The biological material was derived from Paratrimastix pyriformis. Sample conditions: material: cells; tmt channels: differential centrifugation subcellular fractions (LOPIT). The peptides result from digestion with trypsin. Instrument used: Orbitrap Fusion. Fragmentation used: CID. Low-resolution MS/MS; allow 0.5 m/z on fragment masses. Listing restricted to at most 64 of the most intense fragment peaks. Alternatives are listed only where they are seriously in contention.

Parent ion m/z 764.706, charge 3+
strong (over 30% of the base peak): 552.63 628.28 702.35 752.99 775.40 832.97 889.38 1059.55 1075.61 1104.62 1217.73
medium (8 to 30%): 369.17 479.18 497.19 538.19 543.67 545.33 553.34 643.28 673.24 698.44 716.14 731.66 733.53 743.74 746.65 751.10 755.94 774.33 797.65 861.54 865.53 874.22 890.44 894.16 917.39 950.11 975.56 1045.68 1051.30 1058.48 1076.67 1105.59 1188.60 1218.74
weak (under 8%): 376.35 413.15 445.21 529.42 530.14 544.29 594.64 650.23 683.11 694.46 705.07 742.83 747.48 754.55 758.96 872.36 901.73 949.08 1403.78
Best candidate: [+229.1629]-SLDQTSNELWNFMQGHR [99%]
Mods: a TMT 6/10/11-plex tag on the N-terminus
Calculated mass: 2291.0956 Da
Explained intensity: 67%
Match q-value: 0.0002
Measured neutral mass: 2291.096 Da
Residues whose order the peaks leave open: S1-D3, G15-H16
Fragment annotation:
m/z 369.17: y3
m/z 445.21: y7^2+
m/z 479.18: y4-18
m/z 497.19: y4
m/z 529.42: y8-18^2+
m/z 538.19: y8^2+
m/z 545.33: b3
m/z 552.63: b8^2+
m/z 594.64: y9^2+
m/z 628.28: y5
m/z 650.23: y10-18^2+
m/z 673.24: b4
m/z 702.35: b10^2+
m/z 758.96: prec-18^3+
m/z 774.33: b5
m/z 775.40: y6
m/z 832.97: b12^2+
m/z 861.54: b6
m/z 865.53: y14-18^2+
m/z 872.36: y7-17
m/z 874.22: y14^2+
m/z 889.38: y7
m/z 890.44: y7 M+1
m/z 975.56: b7
m/z 1058.48: y8-17
m/z 1059.55: b16^2+
m/z 1075.61: y8
m/z 1076.67: y8 M+1
m/z 1104.62: b8
m/z 1105.59: b8 M+1
m/z 1188.60: y9
m/z 1217.73: b9
m/z 1218.74: b9 M+1
m/z 1403.78: b10